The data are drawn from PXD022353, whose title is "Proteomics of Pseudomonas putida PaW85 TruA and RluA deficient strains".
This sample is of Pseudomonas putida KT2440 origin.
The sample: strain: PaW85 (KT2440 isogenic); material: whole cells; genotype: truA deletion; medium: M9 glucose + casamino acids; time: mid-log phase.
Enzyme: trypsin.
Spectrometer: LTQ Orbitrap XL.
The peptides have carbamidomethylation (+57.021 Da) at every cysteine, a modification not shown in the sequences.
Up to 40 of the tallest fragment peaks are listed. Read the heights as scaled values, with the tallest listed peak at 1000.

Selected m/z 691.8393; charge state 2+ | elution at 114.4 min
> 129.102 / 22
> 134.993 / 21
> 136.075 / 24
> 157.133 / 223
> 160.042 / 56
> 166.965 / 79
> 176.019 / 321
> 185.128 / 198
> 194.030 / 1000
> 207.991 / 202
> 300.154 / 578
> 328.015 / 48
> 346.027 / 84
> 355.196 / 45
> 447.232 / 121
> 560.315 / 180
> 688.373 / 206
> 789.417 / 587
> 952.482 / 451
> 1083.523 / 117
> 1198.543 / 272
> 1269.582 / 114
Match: IADMYTQLNASR 99%
PTMs: none | Elemental formula: C58H95N17O20S | Theoretical neutral mass: 1381.6660 Da | Precursor mass error: -1.4 ppm | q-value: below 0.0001 | Source protein: Isovaleryl-CoA dehydrogenase, mitochondrial (ivd, Q88FM5) | Protein positions: 290-301 | Taxon: Pseudomonas putida | Residues the ladder does not order: N9-R12
Peak assignments: 447.232: y4 | 560.315: y5 | 688.373: y6 | 789.417: y7 | 952.482: y8 | 1083.523: y9 | 1198.543: y10 | 1269.582: y11 | 185.128: b2 | 300.154: b3 | 157.133: a2 | 136.075: immonium Y